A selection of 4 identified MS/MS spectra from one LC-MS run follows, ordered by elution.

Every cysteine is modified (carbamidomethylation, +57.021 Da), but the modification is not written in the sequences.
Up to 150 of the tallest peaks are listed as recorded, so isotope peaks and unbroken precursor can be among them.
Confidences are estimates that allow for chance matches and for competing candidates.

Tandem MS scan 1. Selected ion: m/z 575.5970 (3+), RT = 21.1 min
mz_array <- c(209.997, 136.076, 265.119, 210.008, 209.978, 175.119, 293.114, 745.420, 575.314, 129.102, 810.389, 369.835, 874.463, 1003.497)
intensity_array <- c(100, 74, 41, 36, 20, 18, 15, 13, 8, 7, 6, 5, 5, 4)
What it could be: {"YESGGGGGGEEAEEIKR": "90%"}
Error: +2.5 ppm
Cleavages seen: 5 of 16
Order not shown by the fragments: Y1-E2, S3-G9, A12-K16
Ion assignments:
ion	m/z
y1	175.119
y6	745.420
y7	874.463
y8	1003.497
b2	293.114
a2	265.119
Imm-Y	136.076

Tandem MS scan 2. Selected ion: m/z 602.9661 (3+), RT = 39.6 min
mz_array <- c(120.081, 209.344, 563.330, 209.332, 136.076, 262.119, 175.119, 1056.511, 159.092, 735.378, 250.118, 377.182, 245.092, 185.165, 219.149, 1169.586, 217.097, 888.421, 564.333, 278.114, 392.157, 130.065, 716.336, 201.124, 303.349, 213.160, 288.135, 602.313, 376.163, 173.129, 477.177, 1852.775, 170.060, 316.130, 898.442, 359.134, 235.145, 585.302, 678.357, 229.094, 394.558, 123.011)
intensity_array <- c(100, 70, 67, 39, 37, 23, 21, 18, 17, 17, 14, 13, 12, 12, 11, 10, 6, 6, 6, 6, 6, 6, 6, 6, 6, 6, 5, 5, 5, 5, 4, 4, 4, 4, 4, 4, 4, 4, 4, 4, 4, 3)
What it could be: {"FNNYVLGTYGDPYKR": "99%"}
Error: +1.5 ppm
Cleavages seen: 9 of 14
Order not shown by the fragments: F1-N2, Y4-V5, G7-T8, P12-K14
Ion assignments:
ion	m/z
y1	175.119
y4	563.330
y5	678.357
y6	735.378
y7	898.442
y9	1056.511
y10	1169.586
y10++	585.302
b2	262.119
b3	376.163
b2-NH3	245.092
b3-NH3	359.134
int. VL-CO	185.165
int. VL	213.160
int. NN	229.094
int. NY-CO	250.118
int. NY	278.114
int. NYV	377.182
int. NNY	392.157
Imm-F	120.081
Imm-Y	136.076
y4 isotope	564.333

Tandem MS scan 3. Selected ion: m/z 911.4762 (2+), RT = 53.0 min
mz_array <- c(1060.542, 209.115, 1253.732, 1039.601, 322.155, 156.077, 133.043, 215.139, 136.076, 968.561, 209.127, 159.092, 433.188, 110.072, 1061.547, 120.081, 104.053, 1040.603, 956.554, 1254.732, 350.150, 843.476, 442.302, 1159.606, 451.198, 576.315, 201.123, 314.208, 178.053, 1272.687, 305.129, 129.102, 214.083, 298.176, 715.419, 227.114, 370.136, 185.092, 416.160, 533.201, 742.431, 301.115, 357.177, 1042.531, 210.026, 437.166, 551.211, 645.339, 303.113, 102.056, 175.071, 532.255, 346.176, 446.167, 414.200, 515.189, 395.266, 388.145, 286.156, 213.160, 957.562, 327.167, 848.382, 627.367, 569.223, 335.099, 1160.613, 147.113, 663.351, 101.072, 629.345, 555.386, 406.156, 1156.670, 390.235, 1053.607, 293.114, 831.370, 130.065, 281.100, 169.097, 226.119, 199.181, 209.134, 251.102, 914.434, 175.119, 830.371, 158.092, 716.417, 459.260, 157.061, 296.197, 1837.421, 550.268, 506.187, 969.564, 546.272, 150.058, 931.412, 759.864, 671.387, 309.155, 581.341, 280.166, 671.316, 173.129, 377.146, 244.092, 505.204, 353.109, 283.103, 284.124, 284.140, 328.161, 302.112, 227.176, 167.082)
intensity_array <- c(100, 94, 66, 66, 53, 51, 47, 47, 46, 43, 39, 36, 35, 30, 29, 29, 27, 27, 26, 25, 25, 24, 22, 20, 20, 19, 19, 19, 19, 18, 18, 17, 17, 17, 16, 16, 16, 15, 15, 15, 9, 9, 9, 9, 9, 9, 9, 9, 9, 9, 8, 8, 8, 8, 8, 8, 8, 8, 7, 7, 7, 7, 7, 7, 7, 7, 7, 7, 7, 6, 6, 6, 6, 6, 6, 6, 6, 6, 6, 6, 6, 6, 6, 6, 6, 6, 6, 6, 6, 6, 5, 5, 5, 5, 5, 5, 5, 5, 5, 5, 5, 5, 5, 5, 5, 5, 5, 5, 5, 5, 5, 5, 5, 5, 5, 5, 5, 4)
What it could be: {"WYTVLVPTQSAWTAAK": "90%"}
Error: -4.5 ppm
Cleavages seen: 8 of 15
Protein match: FAS1 domain-containing protein (A0A1I8JED0)
Residues: 275-290
Order not shown by the fragments: W1-Y2, P7-A11, T13-A15
Ion assignments:
ion	m/z
y1	147.113
y4	390.235
y5	576.315
y10	1060.542
y11	1159.606
y12	1272.687
b2	350.150
b3	451.198
b4	550.268
b5	663.351
y1-H2O	129.102
y2-NH3	201.123
y6-H2O	629.345
y10-H2O	1042.531
b3-H2O	433.188
b4-H2O	532.255
b5-H2O	645.339
a2	322.155
int. VPT-H2O	280.166
int. TVL-H2O	296.197
int. VPT	298.176
int. PTQ-H2O	309.155
int. TVL	314.208
int. PTQ	327.167
int. PTQS	414.200
int. PTQSAW	671.316
Imm-Q	101.072
Imm-Y	136.076
Imm-W	159.092
y10 isotope	1061.547
y11 isotope	1160.613

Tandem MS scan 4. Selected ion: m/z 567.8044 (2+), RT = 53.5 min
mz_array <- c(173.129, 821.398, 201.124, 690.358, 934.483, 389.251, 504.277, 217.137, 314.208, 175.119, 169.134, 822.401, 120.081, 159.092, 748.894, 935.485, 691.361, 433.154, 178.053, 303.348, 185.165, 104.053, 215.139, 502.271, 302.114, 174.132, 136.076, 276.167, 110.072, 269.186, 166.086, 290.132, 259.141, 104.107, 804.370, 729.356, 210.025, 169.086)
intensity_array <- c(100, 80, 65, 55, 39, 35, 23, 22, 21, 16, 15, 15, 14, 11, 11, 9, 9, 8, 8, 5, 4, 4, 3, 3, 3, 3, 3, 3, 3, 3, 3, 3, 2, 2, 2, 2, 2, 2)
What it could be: {"SLIMWDLTR": "99%"}
Error: +3.5 ppm
Cleavages seen: 7 of 8
Protein match: Small ribosomal subunit protein RACK1 (A0A1I8G4W9)
Residues: 39-47
Order not shown by the fragments: S1-L2
Ion assignments:
ion	m/z
y1	175.119
y2	276.167
y3	389.251
y4	504.277
y5	690.358
y6	821.398
y7	934.483
b2	201.124
b3	314.208
y2-NH3	259.141
y6-NH3	804.370
a2	173.129
int. LT	215.139
int. WD	302.114
int. MWD	433.154
Imm-M	104.053
Imm-W	159.092
a2 isotope	174.132
y5 isotope	691.361
y6 isotope	822.401
y7 isotope	935.485

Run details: The sample is from Macrostomum lignano. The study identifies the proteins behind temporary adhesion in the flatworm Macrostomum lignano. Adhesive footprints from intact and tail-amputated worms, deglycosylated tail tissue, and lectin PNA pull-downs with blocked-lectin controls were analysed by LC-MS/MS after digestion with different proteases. The sample: strain: DV1; material: tail tissue; extract: deglycosylated. Proteins were subjected to digestion with trypsin. MS/MS on Q Exactive, fragmentation by HCD.